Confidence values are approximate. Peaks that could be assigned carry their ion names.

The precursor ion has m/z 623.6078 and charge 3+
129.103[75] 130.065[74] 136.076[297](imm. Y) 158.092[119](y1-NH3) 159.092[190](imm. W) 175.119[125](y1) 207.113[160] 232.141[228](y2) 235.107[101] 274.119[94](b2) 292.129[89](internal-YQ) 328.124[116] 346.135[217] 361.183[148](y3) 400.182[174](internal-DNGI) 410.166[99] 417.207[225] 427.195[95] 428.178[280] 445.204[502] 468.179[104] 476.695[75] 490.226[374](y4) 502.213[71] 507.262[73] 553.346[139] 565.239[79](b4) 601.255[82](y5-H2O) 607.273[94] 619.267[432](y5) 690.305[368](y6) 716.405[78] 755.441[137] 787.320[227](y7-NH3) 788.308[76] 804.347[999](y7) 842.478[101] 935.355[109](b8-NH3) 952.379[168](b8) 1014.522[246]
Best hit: WSYQTDNGINAEEEGR
Estimated probability: 99%
Modified residues: none | Elemental formula: C78H113N23O31 | Theoretical neutral mass: 1867.7973 Da | Precursor mass error: +2.3 ppm | Share of listed intensity explained: 58% | From protein: Uncharacterized protein (PSYICH_LOCUS6057, A0A9P0CRV6)

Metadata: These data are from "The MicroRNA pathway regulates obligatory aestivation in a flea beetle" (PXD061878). The sample was obtained from Psylliodes chrysocephalus. Sample conditions: material: whole body, adult females (pool of 4). The sample was digested using trypsin. Mass spectrometer: Q Exactive. Fragmentation method: HCD.